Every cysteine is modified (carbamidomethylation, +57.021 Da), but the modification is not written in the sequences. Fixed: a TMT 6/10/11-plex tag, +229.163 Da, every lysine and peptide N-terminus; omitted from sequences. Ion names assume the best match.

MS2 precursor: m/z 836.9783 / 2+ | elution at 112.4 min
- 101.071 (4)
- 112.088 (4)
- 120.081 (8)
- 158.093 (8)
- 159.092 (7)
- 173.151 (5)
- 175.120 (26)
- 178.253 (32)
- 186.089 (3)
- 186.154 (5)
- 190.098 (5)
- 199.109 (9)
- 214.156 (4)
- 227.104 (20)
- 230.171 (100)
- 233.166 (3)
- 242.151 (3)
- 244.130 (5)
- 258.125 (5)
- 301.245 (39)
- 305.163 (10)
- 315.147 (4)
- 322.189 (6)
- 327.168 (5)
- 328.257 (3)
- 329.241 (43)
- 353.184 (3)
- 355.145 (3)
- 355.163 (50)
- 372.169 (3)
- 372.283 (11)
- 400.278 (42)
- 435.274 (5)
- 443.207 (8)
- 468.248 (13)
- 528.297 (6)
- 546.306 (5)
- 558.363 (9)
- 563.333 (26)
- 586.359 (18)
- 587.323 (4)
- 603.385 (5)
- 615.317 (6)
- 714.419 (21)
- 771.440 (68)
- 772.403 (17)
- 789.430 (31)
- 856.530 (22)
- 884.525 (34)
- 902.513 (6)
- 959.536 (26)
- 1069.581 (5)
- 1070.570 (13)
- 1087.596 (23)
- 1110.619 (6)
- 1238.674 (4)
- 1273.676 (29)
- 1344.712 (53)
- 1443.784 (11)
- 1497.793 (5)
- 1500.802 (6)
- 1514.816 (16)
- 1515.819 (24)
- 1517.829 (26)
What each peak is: y1 (175.120), y2 (322.189), y3 (435.274), y4 (563.333), y6 (789.430), y7 (902.513), y8 (959.536), y9 (1087.596), y10 (1273.676), y11 (1344.712), b1 (329.241), b2 (400.278), b3 (586.359), b4 (714.419), b5 (771.440), b6 (884.525), b8 (1110.619), b9 (1238.674), y1-NH3 (158.093), y2-NH3 (305.163), y4-NH3 (546.306), y6-NH3 (772.403), y9-H2O (1069.581), y9-NH3 (1070.570), a1 (301.245), a2 (372.283), a3 (558.363), a6 (856.530), internal QG (186.089), internal PE-CO (199.109), internal QL-CO (214.156), internal PE (227.104), internal QL (242.151), internal AW (258.125), internal WQ (315.147), internal PEQ (355.163), internal WQG (372.169), internal AWQG (443.207), internal IPEQ (468.248), internal PEQLF (615.317), imm. Q (101.071), imm. R-NH3 (112.088), imm. F (120.081), imm. W (159.092), cleaved tag (230.171)
Likeliest peptide: VAWQGIPEQLFR, probability 0.99
Modifications: only the fixed ones; Explained intensity: 83%; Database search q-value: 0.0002; Organism: Desulfitobacterium hafniense; Observed mass: 1671.942 Da

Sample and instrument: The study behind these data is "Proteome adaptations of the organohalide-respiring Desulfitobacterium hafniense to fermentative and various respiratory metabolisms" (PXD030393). Organism: Desulfitobacterium hafniense DCB-2. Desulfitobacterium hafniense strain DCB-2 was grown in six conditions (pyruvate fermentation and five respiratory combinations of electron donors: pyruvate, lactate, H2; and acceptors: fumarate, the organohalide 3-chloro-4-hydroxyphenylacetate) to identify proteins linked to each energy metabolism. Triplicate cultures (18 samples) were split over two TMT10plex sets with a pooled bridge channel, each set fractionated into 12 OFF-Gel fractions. Sample details: strain: DCB-2; material: cells; extract: OFF-Gel peptide fraction; fraction: 07. Digestion: trypsin. The spectra come from Orbitrap Fusion Lumos, and fragmentation was by HCD.